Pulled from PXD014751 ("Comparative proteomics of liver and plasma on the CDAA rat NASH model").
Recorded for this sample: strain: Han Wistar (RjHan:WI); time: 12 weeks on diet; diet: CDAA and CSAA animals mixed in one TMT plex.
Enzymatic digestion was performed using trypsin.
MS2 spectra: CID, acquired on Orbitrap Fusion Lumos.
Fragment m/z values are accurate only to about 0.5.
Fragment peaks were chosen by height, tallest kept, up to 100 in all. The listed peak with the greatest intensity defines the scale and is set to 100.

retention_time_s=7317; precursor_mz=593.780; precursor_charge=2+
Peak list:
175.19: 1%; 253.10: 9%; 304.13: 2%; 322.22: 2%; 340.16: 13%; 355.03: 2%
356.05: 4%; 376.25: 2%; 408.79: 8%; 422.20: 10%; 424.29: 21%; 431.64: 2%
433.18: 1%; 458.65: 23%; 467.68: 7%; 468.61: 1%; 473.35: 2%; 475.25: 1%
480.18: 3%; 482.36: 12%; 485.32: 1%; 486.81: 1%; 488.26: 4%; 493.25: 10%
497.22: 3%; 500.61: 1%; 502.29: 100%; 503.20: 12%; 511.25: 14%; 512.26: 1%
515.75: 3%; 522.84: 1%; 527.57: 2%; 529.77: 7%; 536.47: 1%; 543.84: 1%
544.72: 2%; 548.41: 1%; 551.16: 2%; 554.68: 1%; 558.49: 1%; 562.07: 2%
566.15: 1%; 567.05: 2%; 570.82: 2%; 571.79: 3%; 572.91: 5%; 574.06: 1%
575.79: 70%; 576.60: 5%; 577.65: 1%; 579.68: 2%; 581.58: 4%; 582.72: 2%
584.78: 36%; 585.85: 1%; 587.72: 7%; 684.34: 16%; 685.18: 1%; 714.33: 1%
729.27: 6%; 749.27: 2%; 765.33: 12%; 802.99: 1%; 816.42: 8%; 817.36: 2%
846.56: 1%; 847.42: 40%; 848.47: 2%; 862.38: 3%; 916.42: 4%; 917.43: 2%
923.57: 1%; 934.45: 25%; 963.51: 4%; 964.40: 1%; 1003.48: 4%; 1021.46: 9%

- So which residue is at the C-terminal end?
  That is phenylalanine (F).

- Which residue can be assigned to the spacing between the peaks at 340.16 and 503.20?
  Gap of 163.04 observed, consistent with residue mass 163.06 for tyrosine (Y).

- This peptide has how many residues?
  8 residues long.

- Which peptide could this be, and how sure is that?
  (+229.16)-NNPEYSSF
How sure: 99%

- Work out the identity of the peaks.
  253.10 -> y2, 322.22 -> y3-18, 340.16 -> y3, 503.20 -> y4, 584.78 -> parent-18^2, 684.34 -> b4, 685.18 -> b4 iso1, 729.27 -> y6, 847.42 -> b5, 848.47 -> b5 iso1, 916.42 -> b6-18, 934.45 -> b6, 1003.48 -> b7-18, 1021.46 -> b7